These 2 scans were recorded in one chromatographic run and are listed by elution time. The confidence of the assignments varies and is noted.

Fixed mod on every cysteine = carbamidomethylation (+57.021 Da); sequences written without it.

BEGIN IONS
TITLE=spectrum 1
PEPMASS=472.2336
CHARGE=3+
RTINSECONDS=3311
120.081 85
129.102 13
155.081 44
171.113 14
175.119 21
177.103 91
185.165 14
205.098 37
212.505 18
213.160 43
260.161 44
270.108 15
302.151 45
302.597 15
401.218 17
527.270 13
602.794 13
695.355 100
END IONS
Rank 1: GFDPGFVPATGGHR
Est. probability: 0.80
Peaks accounted for:
175.119: y1 +R
527.270: y5
695.355: y7 +PA
205.098: b2 +GF
177.103: a2
155.081: internal PG
270.108: internal DPG
302.151: internal PGF
401.218: internal PGFV
120.081: imm F

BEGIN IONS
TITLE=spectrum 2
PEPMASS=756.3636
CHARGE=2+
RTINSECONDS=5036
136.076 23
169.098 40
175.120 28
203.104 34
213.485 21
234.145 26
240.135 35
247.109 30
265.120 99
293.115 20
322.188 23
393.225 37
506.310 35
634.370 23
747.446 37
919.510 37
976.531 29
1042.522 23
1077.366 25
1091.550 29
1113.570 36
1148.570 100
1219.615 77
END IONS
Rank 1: unidentified

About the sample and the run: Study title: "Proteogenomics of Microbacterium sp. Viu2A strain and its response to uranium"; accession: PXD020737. Organism: Microbacterium sp. Digestion: trypsin. Data were collected on Q Exactive HF.